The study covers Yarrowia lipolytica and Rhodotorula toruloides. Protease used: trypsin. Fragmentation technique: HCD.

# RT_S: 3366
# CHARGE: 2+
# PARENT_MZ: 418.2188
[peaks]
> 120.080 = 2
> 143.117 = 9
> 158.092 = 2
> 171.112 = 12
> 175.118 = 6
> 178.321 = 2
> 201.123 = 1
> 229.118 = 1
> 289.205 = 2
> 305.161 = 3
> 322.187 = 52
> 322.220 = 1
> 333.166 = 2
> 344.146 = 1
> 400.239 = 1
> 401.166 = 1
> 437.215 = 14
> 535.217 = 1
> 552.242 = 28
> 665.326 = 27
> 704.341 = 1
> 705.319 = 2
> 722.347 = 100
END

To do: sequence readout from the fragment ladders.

Precursor record: m/z 418.2188 | charge 2+ | neutral mass 834.423 Da.

y series, reading in from the C-terminus, initial value water plus a proton (19.018):
y1 175.118: +156.100 = R
y2 322.187: +147.069 = F
y3 437.215: +115.028 = D
y4 552.242: +115.027 = D
y5 665.326: +113.084 = L/I
y6 722.347: +57.021 = G
Intact peptide (MH+) less the final y ion: 113.08 = L/I

Spectrum assigned to LGLDDFR (calc. 834.424 Da). Note that the steps do not separate L from I.

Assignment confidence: high
Assignments: imm F at 120.080, a2 at 143.117, y1-NH3 at 158.092, b2 at 171.112, y1 at 175.118, internal LD-CO at 201.123, internal LD at 229.118, y2-NH3 at 305.161, y2 at 322.187, y5²⁺ at 333.166, internal LDD at 344.146, internal GLDD at 401.166, y3 at 437.215, y4-NH3 at 535.217, y4 at 552.242, y5 at 665.326, y6-H2O at 704.341, y6-NH3 at 705.319, y6 at 722.347